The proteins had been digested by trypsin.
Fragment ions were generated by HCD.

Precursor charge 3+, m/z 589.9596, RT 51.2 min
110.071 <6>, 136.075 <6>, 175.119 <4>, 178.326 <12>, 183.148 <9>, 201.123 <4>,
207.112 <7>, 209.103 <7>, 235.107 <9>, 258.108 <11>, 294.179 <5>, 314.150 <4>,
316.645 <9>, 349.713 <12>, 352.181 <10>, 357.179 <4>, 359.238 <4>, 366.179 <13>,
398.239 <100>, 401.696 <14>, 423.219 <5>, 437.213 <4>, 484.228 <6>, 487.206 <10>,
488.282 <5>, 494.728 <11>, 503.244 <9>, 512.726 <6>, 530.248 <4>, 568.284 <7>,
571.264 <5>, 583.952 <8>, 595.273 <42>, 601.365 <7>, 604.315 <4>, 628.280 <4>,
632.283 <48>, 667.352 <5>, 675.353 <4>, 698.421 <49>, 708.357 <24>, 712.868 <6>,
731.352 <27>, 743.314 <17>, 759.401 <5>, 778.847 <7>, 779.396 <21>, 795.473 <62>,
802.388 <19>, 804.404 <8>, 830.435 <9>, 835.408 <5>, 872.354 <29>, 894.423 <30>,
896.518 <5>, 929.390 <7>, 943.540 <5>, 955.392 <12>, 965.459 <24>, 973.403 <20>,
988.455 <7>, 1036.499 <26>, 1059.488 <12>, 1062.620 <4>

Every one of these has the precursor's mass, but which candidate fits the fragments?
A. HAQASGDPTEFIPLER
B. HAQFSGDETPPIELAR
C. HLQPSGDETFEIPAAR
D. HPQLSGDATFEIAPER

B: HAQFSGDETPPIELAR.

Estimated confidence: 99%
Assigned peaks:
imm H: 110.071
y1: 175.119
int(FS-28): 207.112
b2: 209.103
int(FS): 235.107
y6^2: 349.713
y3: 359.238
y7^2: 398.239
b4: 484.228
b9^2: 487.206
y4: 488.282
b5: 571.264
precursor-18^3: 583.952
y5: 601.365
b6: 628.280
b12-17^2: 632.283
y6: 698.421
b7: 743.314
y7: 795.473
b8: 872.354
y8: 896.518
b9-18: 955.392
b9: 973.403
Looks chimeric with: RM(ox)AQEVAADALGDEFK (3+), giving y2 294.179, y5 595.273, y6 708.357, b6 731.352, y7 779.396, b7 802.388, y8 894.423, y9 965.459, b9 988.455, y10 1036.499, b10 1059.488